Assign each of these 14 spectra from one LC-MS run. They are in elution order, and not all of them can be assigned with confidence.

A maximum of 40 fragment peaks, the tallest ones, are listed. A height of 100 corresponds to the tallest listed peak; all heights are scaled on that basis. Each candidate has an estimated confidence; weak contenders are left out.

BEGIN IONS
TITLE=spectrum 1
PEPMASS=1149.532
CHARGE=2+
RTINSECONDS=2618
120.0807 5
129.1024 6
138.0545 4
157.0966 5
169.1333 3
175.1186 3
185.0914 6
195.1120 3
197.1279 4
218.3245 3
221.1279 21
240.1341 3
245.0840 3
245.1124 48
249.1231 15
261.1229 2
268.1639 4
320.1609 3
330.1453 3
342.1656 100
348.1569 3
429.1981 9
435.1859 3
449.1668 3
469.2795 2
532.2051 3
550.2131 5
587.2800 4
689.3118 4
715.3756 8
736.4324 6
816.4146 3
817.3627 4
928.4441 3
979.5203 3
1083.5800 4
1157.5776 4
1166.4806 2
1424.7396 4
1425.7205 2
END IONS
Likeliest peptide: not identified

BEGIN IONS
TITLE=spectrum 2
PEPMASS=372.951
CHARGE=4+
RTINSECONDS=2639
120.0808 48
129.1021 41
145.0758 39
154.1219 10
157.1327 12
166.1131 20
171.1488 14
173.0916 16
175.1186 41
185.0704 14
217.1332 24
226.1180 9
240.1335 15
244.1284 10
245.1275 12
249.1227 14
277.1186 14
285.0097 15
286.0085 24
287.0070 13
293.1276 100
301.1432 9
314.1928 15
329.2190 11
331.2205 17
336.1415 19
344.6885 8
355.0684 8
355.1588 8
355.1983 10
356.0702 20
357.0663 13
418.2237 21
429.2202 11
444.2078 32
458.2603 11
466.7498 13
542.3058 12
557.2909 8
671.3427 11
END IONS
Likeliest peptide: SLETIWAELDRR
Match probability: 0.50
Close rivals: none in contention
Interpreted peaks: 175.1186 = y_1; 166.1131 = y_2 2+; 331.2205 = y_2; 314.1928 = y_2-NH3; 542.3058 = y_4-NH3; 671.3427 = y_5-NH3; 429.2202 = y_3-NH3; 344.6885 = y_5 2+

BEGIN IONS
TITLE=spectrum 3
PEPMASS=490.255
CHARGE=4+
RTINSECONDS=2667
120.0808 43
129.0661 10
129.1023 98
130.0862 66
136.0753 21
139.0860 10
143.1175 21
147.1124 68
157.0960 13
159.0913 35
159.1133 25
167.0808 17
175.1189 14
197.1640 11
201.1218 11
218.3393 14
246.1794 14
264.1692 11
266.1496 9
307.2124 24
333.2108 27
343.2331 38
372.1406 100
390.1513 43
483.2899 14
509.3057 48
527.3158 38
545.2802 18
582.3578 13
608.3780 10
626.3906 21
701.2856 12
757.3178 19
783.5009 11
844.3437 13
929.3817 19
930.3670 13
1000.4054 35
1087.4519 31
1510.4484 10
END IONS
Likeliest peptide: KTIPSVAGDWDRSPDSVK
Match probability: 0.90
Close rivals: none in contention
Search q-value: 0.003
Interpreted peaks: 129.1023 = y_1-H2O; 147.1124 = y_1; 130.0862 = y_1-NH3; 509.3057 = b_5-H2O; 343.2331 = b_3; 527.3158 = b_5; 159.0913 = immonium W; 333.2108 = y_3; 626.3906 = b_6; 545.2802 = y_9 2+; 246.1794 = y_2; 608.3780 = b_6-H2O

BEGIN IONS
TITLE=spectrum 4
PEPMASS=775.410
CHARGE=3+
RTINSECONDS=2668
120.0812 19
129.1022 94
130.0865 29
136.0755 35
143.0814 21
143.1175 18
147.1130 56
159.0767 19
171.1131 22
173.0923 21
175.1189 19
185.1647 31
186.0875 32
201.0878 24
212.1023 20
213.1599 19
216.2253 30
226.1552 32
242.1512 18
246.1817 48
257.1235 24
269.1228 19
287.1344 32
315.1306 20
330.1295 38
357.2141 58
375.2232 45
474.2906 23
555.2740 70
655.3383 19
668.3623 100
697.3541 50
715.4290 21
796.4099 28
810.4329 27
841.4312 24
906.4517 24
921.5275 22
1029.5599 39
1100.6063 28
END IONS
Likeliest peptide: AAPKDDVLQTGQAGEQQLVEVK
Match probability: 0.90
Close rivals: none in contention
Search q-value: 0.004 | Protein: NADH-ubiquinone oxidoreductase 21 kDa subunit, putative (AFUA_4G05910, A4D9N7)
Interpreted peaks: 668.3623 = internal-PKDDVL; 129.1022 = y_1-H2O; 555.2740 = internal-PKDDV; 357.2141 = y_3-H2O; 147.1130 = y_1; 697.3541 = b_7; 246.1817 = y_2; 375.2232 = y_3; 1029.5599 = y_9; 330.1295 = internal-DDV; 287.1344 = internal-QTG; 130.0865 = y_1-NH3; 1100.6063 = y_10; 810.4329 = b_8; 257.1235 = internal-GQA; 474.2906 = y_4; 715.4290 = y_6; 143.0814 = b_2; 315.1306 = internal-GEQ; 269.1228 = internal-QTG-H2O

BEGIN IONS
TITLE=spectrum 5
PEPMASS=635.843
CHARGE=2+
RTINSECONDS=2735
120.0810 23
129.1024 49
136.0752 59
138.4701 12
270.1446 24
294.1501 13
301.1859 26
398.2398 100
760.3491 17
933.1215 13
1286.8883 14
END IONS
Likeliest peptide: [Gln->pyro-Glu]-QVDLPSHIPPGK
Match probability: 0.80
Close rivals: none in contention
Interpreted peaks: 398.2398 = y_4; 129.1024 = y_1-H2O; 301.1859 = y_3; 760.3491 = b_7

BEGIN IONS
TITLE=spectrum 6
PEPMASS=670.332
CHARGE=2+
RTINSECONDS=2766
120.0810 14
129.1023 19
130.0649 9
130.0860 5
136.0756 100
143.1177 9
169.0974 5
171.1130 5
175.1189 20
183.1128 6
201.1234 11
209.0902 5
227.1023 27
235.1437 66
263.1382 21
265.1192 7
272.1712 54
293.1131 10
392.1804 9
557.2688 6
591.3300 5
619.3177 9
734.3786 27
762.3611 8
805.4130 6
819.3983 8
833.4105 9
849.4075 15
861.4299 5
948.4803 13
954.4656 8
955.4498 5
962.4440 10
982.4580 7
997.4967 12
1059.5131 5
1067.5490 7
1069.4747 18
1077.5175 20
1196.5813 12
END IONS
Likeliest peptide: not identified

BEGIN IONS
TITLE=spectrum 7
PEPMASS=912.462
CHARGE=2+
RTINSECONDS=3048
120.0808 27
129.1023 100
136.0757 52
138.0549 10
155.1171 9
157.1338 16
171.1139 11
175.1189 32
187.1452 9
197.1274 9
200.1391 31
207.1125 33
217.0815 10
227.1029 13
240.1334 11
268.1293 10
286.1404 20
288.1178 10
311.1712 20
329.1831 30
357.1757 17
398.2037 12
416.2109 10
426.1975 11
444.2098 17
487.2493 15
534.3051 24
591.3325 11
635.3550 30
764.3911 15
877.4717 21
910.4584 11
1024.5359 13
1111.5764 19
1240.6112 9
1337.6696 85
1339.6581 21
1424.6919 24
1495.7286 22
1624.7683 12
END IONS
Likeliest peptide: none found

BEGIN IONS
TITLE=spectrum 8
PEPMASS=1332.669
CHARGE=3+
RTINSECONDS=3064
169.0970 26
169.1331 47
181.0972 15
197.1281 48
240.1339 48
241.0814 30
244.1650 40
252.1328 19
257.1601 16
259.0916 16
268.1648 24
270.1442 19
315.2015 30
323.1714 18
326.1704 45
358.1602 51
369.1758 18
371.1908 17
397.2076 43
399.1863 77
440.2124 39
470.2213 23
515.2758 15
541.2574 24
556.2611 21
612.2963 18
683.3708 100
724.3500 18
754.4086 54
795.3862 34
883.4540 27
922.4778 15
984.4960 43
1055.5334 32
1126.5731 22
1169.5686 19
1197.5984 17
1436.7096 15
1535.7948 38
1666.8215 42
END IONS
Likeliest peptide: [Acetyl]-SEVQKPVEETPVAVPTAEPVEAPAATEAAATEAPAAEAPK
Match probability: 0.90
Close rivals: none in contention
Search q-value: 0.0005 | Protein: Conserved lysine-rich protein, putative (AFUA_4G12450, Q4WQD6)
Interpreted peaks: 683.3708 = y_7; 399.1863 = internal-PTAE; 754.4086 = y_8; 358.1602 = b_3; 197.1281 = internal-PV; 240.1339 = internal-APA; 169.1331 = internal-PV-CO; 326.1704 = internal-PVE; 984.4960 = y_10; 397.2076 = b_7-NH3 2+; 1666.8215 = y_18; 244.1650 = y_2; 440.2124 = internal-PAAEA; 1535.7948 = b_14; 1055.5334 = y_11; 315.2015 = y_3; 241.0814 = b_2-H2O; 883.4540 = y_9; 169.0970 = internal-AP; 541.2574 = internal-PAATEA; 268.1648 = internal-PVA; 470.2213 = internal-PAATE; 1126.5731 = y_12; 556.2611 = internal-PVEET; 1169.5686 = b_10; 252.1328 = internal-PTA-H2O; 270.1442 = internal-PTA; 369.1758 = internal-EAPA; 1197.5984 = y_13; 259.0916 = b_2; 257.1601 = internal-QK; 1436.7096 = b_13; 515.2758 = y_5

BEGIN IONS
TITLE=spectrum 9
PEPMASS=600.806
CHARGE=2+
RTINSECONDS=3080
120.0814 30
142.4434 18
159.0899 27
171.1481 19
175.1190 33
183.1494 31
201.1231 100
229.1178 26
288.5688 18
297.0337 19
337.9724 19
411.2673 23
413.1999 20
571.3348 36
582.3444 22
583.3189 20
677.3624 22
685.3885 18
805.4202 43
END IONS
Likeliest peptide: not identified

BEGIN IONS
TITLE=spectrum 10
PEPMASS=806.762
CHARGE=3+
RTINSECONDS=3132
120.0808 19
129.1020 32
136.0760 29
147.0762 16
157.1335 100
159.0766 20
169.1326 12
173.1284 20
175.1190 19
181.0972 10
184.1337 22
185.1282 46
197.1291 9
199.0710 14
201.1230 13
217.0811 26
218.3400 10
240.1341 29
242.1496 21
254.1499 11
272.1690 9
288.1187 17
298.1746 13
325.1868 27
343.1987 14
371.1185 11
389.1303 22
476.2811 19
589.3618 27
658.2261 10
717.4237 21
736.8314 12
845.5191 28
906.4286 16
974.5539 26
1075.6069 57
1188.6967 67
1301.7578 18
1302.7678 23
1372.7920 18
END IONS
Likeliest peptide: AIGTVSEGDSEAILTEKQLSTLR
Match probability: 0.99
Close rivals: none in contention
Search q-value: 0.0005 | Protein: Uncharacterized protein (AFUA_5G09530, Q4WUS8)
Interpreted peaks: 157.1335 = a_2; 1188.6967 = y_10; 1075.6069 = y_9; 185.1282 = b_2; 845.5191 = y_7; 589.3618 = y_5; 325.1868 = b_4-H2O; 974.5539 = y_8; 217.0811 = internal-SE; 1302.7678 = y_11 M+1; 389.1303 = internal-SEGD; 717.4237 = y_6; 242.1496 = b_3; 173.1284 = internal-TV-CO; 159.0766 = internal-GT; 175.1190 = y_1; 476.2811 = y_4; 1301.7578 = y_11; 1372.7920 = y_12; 288.1187 = internal-SEA; 199.0710 = internal-SE-H2O; 343.1987 = b_4; 201.1230 = internal-TV

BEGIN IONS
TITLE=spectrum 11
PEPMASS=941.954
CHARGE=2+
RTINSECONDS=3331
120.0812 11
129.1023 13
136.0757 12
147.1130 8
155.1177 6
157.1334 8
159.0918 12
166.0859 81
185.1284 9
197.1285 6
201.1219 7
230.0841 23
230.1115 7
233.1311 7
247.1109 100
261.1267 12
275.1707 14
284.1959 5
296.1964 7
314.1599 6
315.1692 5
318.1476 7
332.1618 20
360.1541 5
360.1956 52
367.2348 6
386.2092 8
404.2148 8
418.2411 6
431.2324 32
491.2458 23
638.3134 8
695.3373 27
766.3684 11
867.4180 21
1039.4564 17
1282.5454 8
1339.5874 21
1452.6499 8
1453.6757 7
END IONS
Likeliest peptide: VM[Oxidation]IAIGGWGDTAGFSEGAK
Match probability: 0.99
Close rivals: none in contention
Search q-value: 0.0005
Interpreted peaks: 247.1109 = b_2; 360.1956 = b_3; 431.2324 = b_4; 695.3373 = y_7; 491.2458 = y_5; 867.4180 = y_9; 1339.5874 = y_14; 332.1618 = internal-M[Oxidation]IA; 1039.4564 = y_11; 275.1707 = y_3; 129.1023 = y_1-H2O; 261.1267 = internal-M[Oxidation]I; 159.0918 = immonium W; 766.3684 = y_8; 120.0812 = immonium F; 185.1284 = internal-IA; 147.1130 = y_1; 404.2148 = y_4; 1452.6499 = y_15; 1282.5454 = y_13; 638.3134 = y_6; 386.2092 = y_4-H2O; 157.1334 = internal-IA-CO; 230.1115 = internal-TAG; 201.1219 = y_2-NH3; 296.1964 = b_3-CH4SO; 233.1311 = internal-M[Oxidation]I-CO; 367.2348 = b_4-CH4SO

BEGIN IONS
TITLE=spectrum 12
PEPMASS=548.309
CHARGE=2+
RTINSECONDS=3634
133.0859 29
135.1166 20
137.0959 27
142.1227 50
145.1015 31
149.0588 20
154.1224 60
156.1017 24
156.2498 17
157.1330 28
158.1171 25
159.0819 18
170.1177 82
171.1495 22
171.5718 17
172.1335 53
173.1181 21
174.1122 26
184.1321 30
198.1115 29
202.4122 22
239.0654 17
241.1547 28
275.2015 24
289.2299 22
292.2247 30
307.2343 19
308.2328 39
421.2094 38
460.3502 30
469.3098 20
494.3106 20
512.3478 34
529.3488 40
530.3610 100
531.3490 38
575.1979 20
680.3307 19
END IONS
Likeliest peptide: no confident match

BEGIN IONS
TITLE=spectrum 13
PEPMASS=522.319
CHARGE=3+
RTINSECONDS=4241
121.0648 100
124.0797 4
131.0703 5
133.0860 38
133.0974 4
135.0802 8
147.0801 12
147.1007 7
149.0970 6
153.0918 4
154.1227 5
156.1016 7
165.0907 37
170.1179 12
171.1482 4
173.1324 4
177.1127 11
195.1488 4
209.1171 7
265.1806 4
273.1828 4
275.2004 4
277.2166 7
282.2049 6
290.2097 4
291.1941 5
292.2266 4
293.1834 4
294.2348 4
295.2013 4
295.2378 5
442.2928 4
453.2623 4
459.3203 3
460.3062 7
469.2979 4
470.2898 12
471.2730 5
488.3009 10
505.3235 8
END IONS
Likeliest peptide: no peptide assigned

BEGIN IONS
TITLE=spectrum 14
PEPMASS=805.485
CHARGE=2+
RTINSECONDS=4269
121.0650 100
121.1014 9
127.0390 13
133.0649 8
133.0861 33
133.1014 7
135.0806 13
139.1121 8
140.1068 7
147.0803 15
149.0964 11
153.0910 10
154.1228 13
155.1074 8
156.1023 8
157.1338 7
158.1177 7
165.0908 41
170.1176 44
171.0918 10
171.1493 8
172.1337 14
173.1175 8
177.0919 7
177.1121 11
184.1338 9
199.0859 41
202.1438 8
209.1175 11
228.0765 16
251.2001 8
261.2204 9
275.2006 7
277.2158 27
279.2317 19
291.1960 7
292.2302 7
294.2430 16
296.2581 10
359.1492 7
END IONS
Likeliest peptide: no reliable match

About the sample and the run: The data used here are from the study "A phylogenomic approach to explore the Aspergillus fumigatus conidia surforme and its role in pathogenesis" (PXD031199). The sample: material: conidial surface peptides (trypsin shaving); medium: potato dextrose agar. The proteins had been digested by trypsin. Instrument used: Q Exactive HF.